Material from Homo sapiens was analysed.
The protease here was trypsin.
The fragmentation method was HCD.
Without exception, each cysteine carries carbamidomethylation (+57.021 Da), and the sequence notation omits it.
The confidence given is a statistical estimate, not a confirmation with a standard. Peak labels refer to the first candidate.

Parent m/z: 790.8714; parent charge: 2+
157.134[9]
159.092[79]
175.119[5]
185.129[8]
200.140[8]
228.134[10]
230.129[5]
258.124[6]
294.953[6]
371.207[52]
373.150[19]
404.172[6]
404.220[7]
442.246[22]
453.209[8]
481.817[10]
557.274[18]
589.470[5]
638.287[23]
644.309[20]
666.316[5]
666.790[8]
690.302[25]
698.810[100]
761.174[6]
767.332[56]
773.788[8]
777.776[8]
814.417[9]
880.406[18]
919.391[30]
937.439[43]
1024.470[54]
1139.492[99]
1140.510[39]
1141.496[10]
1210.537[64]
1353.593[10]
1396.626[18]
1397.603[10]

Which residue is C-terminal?
Arginine, symbol R.

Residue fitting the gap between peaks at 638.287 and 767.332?
Spacing 129.045 -> glutamine (Q) with deamidation, residue mass 129.043.

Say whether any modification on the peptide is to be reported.
Yes, it bears deamidation on Q9.

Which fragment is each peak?
  175.119 y1
  453.209 y3
  638.287 y5
  767.332 y6
  937.439 y8
  1024.470 y9
  1139.492 y10
  1210.537 y11
  1396.626 y12
  698.810 y12++
  185.129 b2
  371.207 b3
  442.246 b4
  557.274 b5
  644.309 b6
  814.417 b8
  690.302 y12-NH3++
  157.134 a2
  230.129 internal WA-CO
  258.124 internal WA
  373.150 internal WAD
  159.092 Imm-W

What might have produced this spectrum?
1. ALWADSGIQ[+0.9840]NAYDR: very strong

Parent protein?
Guanine nucleotide-binding protein subunit alpha-13 (GNA13, Q14344), residues 151 to 164.

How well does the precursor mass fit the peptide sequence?
Calculated m/z: 790.8706; error: +1.0 ppm.

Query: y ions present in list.
y1, y3, y5, y6, y8, y9, y10, y11 and y12.

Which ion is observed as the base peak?
The ion at m/z 698.810 is y12++, corresponding to the last 12 residues (WADSGIQNAYDR), charge 2+.